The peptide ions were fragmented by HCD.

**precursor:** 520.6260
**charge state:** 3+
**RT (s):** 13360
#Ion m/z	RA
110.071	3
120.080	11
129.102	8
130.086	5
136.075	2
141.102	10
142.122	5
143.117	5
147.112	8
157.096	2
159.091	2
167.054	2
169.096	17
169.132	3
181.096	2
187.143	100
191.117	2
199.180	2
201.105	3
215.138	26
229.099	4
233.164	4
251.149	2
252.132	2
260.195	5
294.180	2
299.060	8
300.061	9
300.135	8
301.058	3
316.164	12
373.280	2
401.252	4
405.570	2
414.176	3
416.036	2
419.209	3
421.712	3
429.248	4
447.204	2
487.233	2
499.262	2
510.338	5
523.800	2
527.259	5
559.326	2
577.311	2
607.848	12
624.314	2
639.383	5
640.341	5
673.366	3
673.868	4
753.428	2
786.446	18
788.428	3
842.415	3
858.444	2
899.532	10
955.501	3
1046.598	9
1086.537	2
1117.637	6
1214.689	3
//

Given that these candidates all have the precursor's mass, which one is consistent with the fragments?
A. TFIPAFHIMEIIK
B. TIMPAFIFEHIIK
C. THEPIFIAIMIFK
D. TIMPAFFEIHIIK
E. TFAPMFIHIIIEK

The answer is B. How many b and y ions does each candidate match? 4 for A, 16 for B, 3 for C, 14 for D and 1 for E.

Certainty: 99%
Peak assignments: 110.071 H immonium | 120.080 F immonium | 129.102 y1-H2O | 130.086 y1-NH3 | 141.102 internal-PA-CO | 147.112 y1 | 169.096 internal-PA | 187.143 y3++ | 201.105 internal-MP-CO | 215.138 b2 | 229.099 internal-MP | 251.149 internal-HI | 260.195 y2 | 300.135 internal-MPA | 316.164 internal-PAF | 373.280 y3 | 405.570 y10+++ | 414.176 internal-FEH | 429.248 internal-PAFI | 447.204 internal-MPAF | 510.338 y4 | 523.800 y8++ | 527.259 internal-IFEH | 559.326 y9++ | 607.848 y10++ | 639.383 y5 | 673.366 y11++ | 673.868 y11++ 13C | 786.446 y6 | 899.532 y7 | 1046.598 y8 | 1117.637 y9 | 1214.689 y10